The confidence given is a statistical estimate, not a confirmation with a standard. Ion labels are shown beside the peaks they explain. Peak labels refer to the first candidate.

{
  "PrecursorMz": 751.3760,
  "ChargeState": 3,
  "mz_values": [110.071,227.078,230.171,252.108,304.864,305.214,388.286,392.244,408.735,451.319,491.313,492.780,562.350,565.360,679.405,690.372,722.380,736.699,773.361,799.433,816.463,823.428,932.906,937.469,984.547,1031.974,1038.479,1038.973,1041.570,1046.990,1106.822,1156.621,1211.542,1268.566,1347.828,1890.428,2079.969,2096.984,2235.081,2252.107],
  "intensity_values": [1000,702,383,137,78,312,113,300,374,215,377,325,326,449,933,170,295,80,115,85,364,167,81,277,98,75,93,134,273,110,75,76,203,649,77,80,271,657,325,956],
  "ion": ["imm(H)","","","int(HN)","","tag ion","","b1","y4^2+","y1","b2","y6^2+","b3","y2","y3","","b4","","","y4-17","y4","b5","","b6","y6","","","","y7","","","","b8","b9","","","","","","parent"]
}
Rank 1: (+304.21)-SVAC(+57.02)TNC(+57.02)NGPAHNNK(+304.21) (prob. 0.99)
PTMs: a TMTpro tag on the N-terminus, carbamidomethylation on C4, carbamidomethylation on C7 and a TMTpro tag on K15 | Molecular formula: C79[13C]14H152N26[15N]4O30S2 | Calculated monoisotopic mass: 2251.1083 Da | Precursor mass error: -1.0 ppm | Matched intensity: 69% | Bond coverage: 12 of 14 | Measured neutral mass: 2251.106 Da

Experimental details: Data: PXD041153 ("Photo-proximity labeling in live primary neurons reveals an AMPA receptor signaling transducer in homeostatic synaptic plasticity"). Source species: Rattus norvegicus. Sample conditions: material: primary neurons. The digest was prepared with trypsin. Mass spectrometer used: Orbitrap Exploris 480. The peak lists were processed by MaxQuant, which moves fragments of known charge to their 1+ m/z.